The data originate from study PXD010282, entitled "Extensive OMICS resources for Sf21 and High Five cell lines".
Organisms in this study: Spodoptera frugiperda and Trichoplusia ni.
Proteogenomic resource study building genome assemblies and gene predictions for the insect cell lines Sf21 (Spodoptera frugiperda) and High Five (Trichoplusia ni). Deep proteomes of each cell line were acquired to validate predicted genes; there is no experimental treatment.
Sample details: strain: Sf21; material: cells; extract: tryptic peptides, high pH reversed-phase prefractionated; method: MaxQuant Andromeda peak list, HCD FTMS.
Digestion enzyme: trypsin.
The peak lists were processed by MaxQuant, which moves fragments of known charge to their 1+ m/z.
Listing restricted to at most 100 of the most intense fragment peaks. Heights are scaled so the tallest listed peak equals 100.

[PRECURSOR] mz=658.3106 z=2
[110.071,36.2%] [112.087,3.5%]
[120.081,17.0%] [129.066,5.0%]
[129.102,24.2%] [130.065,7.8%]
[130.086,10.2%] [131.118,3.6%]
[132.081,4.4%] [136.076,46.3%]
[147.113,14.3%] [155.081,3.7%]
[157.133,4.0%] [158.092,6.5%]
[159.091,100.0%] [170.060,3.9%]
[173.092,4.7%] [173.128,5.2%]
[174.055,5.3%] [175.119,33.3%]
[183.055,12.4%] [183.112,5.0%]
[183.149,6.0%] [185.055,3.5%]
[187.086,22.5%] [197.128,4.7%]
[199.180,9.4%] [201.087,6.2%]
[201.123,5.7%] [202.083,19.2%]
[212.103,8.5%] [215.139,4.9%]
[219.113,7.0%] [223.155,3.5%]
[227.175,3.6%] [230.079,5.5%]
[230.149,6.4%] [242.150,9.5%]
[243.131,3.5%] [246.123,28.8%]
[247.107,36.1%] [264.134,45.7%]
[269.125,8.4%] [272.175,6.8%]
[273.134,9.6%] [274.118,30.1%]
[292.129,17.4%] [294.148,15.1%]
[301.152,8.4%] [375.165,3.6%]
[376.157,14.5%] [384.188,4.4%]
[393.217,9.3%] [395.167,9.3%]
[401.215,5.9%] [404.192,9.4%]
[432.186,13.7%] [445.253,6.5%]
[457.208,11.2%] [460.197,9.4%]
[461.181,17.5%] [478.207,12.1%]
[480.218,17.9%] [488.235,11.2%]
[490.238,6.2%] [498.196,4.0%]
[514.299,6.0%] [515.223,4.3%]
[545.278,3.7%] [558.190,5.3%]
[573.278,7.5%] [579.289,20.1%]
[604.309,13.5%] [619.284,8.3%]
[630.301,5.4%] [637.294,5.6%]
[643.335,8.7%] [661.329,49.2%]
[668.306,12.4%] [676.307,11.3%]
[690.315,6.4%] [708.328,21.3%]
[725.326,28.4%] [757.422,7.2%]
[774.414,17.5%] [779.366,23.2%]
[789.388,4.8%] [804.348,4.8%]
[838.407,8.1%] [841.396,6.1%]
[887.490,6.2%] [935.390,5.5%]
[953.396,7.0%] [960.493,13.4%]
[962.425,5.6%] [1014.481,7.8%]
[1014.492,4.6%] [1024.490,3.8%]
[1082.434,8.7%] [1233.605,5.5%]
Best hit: QYWLGPNYM[+15.9949]K (confidence 99%)
Monoisotopic mass: 1314.6067 Da
Neutral mass: 1314.607 Da
Stretches of unproven order: Q1-Y2, P6-N7
Assignments: 129.102 y1-H2O, 130.086 y1-NH3, 136.076 imm Y, 147.113 y1, 159.091 imm W, 230.149 y2-CH4SO, 264.134 a2, 269.125 int. GPN, 274.118 b2-H2O, 292.129 b2, 294.148 y2, 375.165 int. PNY, 432.186 int. GPNY, 457.208 y3, 460.197 b3-H2O, 461.181 b3-NH3, 478.207 b3, 573.278 b4-H2O, 604.309 y5-CH4SO, 630.301 b5-H2O, 661.329 y6-CH4SO, 668.306 y5, 725.326 y6, 774.414 y7-CH4SO, 838.407 y7, 841.396 b7-H2O, 960.493 y8-CH4SO, 1024.490 y8